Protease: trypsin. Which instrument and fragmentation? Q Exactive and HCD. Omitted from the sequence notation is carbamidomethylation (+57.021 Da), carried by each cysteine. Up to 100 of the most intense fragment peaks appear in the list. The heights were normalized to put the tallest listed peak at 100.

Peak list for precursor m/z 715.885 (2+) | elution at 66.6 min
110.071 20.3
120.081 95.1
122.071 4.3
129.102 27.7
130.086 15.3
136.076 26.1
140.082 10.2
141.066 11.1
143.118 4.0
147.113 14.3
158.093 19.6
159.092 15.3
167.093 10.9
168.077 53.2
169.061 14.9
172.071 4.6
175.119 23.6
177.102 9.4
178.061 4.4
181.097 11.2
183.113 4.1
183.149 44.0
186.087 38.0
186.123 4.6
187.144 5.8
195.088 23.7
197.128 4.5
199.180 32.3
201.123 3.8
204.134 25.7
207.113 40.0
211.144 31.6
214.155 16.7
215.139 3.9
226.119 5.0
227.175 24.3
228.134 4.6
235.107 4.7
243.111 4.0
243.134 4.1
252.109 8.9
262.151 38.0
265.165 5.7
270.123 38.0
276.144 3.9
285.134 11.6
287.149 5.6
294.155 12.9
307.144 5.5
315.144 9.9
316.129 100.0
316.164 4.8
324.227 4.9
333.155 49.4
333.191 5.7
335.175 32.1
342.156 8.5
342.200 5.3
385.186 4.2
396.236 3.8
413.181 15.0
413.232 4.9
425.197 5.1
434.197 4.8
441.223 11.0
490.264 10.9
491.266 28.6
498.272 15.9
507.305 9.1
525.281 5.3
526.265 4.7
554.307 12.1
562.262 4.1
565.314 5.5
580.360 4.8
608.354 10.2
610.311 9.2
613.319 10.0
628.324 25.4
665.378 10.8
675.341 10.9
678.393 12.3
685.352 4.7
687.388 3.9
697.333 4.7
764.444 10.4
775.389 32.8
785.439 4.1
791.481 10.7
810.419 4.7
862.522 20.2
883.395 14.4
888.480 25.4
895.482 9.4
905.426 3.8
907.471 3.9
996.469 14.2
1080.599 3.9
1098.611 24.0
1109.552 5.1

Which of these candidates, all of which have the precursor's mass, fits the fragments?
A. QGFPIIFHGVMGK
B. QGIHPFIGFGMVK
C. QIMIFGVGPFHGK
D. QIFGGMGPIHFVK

A, i.e. QGFPIIFHGVMGK. The b and y ion matches total 10 for A, 3 for B, 2 for C and 1 for D.

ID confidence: 99%
Peak assignments:
- 110.071: immonium H
- 120.081: immonium F
- 129.102: y_1-H2O
- 130.086: y_1-NH3
- 147.113: y_1
- 158.093: a_2
- 167.093: int HG-CO
- 168.077: b_2-H2O
- 169.061: b_2-NH3
- 183.149: int PI-CO
- 186.087: b_2
- 186.123: y_2-H2O
- 195.088: int HG
- 199.180: int II-CO
- 204.134: y_2
- 211.144: int PI
- 227.175: int II
- 285.134: int FH
- 294.155: int HGV
- 315.144: b_3-H2O
- 316.129: b_3-NH3
- 324.227: int PII
- 333.155: b_3
- 335.175: y_3
- 342.156: int FHG
- 413.181: b_4-NH3
- 425.197: int HGVM
- 441.223: int FHGV
- 490.264: b_9-H2O^2+
- 491.266: y_5
- 525.281: b_5-H2O
- 526.265: b_5-NH3
- 608.354: int PIIFH
- 628.324: y_6
- 665.378: int PIIFHG
- 775.389: y_7
- 785.439: b_7-H2O
- 888.480: y_8
- 1098.611: y_10